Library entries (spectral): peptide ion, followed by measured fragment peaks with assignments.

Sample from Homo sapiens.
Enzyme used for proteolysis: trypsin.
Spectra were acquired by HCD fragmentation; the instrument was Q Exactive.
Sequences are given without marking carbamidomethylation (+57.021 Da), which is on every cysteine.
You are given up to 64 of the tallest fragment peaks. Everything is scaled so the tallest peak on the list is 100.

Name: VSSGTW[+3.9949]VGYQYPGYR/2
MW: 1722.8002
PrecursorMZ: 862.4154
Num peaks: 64
129.102 4
136.076 8 imm Y
146.060 5
158.093 4 y1-NH3+
159.076 3 internal GT
159.113 5 a2+
163.087 3
169.097 4 b2-H2O+
174.055 7
175.119 13 y1+
187.107 6 b2+
191.082 5
193.097 3 internal GY-CO
221.092 3 internal GY
227.119 4
228.098 5 internal SGT-H2O
245.125 5
246.109 3 internal SGT
255.112 3
256.131 4 b3-H2O+
262.156 4 internal W[+3.9949]V-CO
274.118 3 internal TW[+3.9949]-H2O
290.150 4 internal W[+3.9949]V
292.129 8 internal TW[+3.9949]
313.150 2 b4-H2O+
315.129 9
331.140 3 internal GTW[+3.9949]-H2O
332.157 2
333.141 5 internal SSGT
338.181 3 y2+
349.150 8 internal GTW[+3.9949]
395.205 4 y3+
396.191 3
414.198 7 b5-H2O+
418.171 7
432.216 3
436.180 4 internal SGTW[+3.9949]
448.218 2 internal GTW[+3.9949]V
475.232 16 y4-NH3+
492.257 40 y4+
505.204 4
523.214 3
535.250 2
586.261 3
604.272 8 b6-H2O+
622.284 8 b6+
638.294 3 y5-NH3+
655.320 19 y5+
703.340 3 b7-H2O+
721.355 2 b7+
765.368 2
783.379 14 y6+
946.443 13 y7+
986.433 3 y8-NH3+
1003.464 100 y8+
1102.532 35 y9+
1275.589 5 y10-NH3+
1292.608 15 y10+
1294.592 4
1393.657 5 y11+
1450.672 4 y12+
1451.681 4 y12+ M+1
1537.713 4 y13+
1538.717 5 y13+ M+1
Conf.: 90%

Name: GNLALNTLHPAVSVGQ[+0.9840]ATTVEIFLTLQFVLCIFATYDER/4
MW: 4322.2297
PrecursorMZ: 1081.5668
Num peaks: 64
130.503 5
172.072 41 b2+
175.119 18 y1+
187.144 8 internal TL-CO
215.139 14 internal TL
233.164 6
242.150 14 internal LQ
246.128 14 internal LC-CO
257.163 5 a3+
274.122 16 internal LC
276.135 6 internal QF
285.155 40 b3+
304.162 76 y2+
311.171 7
343.198 7 internal TLQ
344.197 7
356.194 26 b4+
419.189 25 y3+
452.249 5 b5-NH3+
457.280 6
469.280 8 b5+
490.268 6 internal TLQF
582.249 27 y4+
586.327 6
683.300 55 y5+
754.336 69 y6+
780.432 6 b8-NH3+
786.429 5
787.431 8 b16++
822.932 17 b17++
831.458 6
864.454 7 b18-H2O++
896.477 7
901.405 100 y7+
905.979 12
906.482 19
915.486 23 b19-NH3++
917.505 5
934.512 18 b9+
964.522 15 b20-H2O++
1014.494 43 y8+
1029.041 6 b21-H2O++
1029.537 13 b21-NH3++
1030.024 7
1038.040 16 b21++
1073.597 5
1085.561 6 b11-NH3+
1086.083 6 b22-NH3++
1095.079 5
1174.521 88 y9+
1201.667 16 b12+
1266.693 7
1287.609 65 y10+
1289.624 30
1290.674 8
1386.665 44 y11+
1445.766 7
1533.733 37 y12+
1573.825 14 b16+
1644.856 8 b17+
1661.800 28 y13+
1774.903 7 y14+
1875.946 7 y15+
2137.128 6
Conf.: 85%

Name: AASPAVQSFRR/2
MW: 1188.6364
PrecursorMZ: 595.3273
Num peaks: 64
129.066 6
129.103 37
130.065 26
130.086 6
132.081 10
133.043 6
136.076 40
141.103 15 internal PA-CO
143.082 37 b2+
143.118 7
146.061 9
147.047 8
147.113 7
157.097 9 internal SP-CO
158.093 9 y1-NH3+
159.077 10 internal AS
159.092 31
169.098 30 internal PA
169.134 6
170.060 11
173.129 27
175.087 7
175.119 100 y1+
183.149 11
185.092 22 internal SP
193.097 7
201.124 18
212.103 7 b3-H2O+
230.113 16 b3+
238.119 10 internal ASP-H2O
256.130 19 internal ASP
268.165 12 internal PAV
274.187 14
396.229 6
398.205 7 b5+
435.196 15
472.261 47 y8-NH3++
480.773 97 y8++
515.777 15 y9-NH3++
524.290 54 y9++
548.296 19 y4-NH3+
554.310 7
559.806 13 y10++
565.326 10 y4+
580.323 11
586.325 19 parent-H2O++
586.820 18 parent-NH3++
621.299 7
623.837 22
639.356 7
676.354 33 y5-NH3+
693.384 11 y5+
775.420 22 y6-NH3+
786.435 8
804.440 13
846.457 20 y7-NH3+
863.481 6 y7+
876.437 8
943.515 28 y8-NH3+
960.543 16 y8+
989.534 9
1015.535 15 b10+
1030.544 7 y9-NH3+
1033.543 18
Conf.: 99%

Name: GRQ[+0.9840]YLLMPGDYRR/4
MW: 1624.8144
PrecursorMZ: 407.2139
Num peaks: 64
129.102 23
130.065 7
136.076 30 imm Y
143.118 8
147.113 6
155.081 6 internal PG
157.134 46
169.134 23
171.149 10
173.092 6
173.128 7
175.119 43 y1+
185.129 18
187.108 15
197.104 7 b2-NH3+
214.130 6 b2+
215.101 6
215.137 7
217.136 18
239.133 5 y3-NH3++
239.624 6
243.135 6
245.129 6
247.646 98 y3++
249.160 8
255.143 7
270.108 7 internal PGD
272.172 15
273.655 7
296.167 19
305.159 46 y4++
315.176 8 a3+
333.671 10 y5++
338.183 8
343.172 13 b3+
352.709 7
356.722 6
359.205 7
373.191 7 y6-H2O++
373.685 9 y6-NH3++
382.196 100 y6++
385.257 9
414.215 5
446.238 8
447.717 25 y7++
477.259 8 y3-NH3+
478.241 14 a4+
494.285 9 y3+
498.340 23
504.261 6 y8++
506.236 31 b4+
522.317 7
583.295 7
591.326 23 a5+
592.338 6
619.321 44 b5+
627.383 39
649.307 9 y5-NH3+
666.333 5 y5+
691.401 5
704.411 19 a6+
732.403 34 b6+
763.386 6 y6+
804.485 6
Conf.: 99%

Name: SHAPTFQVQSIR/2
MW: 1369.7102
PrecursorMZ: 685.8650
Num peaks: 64
129.066 4
129.103 15
130.050 6
130.065 4
136.076 17
141.102 4 internal AP-CO
146.060 4
147.077 7
152.082 3
158.093 4 y1-NH3+
159.092 4
166.062 3
167.094 5
169.098 5 internal AP
175.119 25 y1+
177.102 11
179.093 4
183.150 3
187.144 8
195.089 5
197.104 9 a2+
197.129 3
199.108 3 internal PT
201.124 4 internal SI
205.097 4
207.088 5 b2-H2O+
208.072 12
209.104 5 internal HA
215.139 6
225.099 100 b2+
230.130 3
232.120 3
237.100 3
262.151 15
274.188 3
278.125 13 b3-H2O+
296.136 55 b3+
322.188 4
327.160 3
333.154 3
335.673 23
338.182 6
409.193 5
459.248 9
503.299 3 y4+
538.301 5 y9++
602.368 4 y5+
616.369 4
632.817 3
659.339 4
703.350 5
730.427 4 y6+
750.414 4
790.447 4
825.421 4
877.492 6 y7+
902.477 3
958.468 3
978.538 7 y8+
1009.484 4
1058.574 4 y9-NH3+
1075.590 98 y9+
1126.560 4
1146.628 37 y10+
Conf.: 99%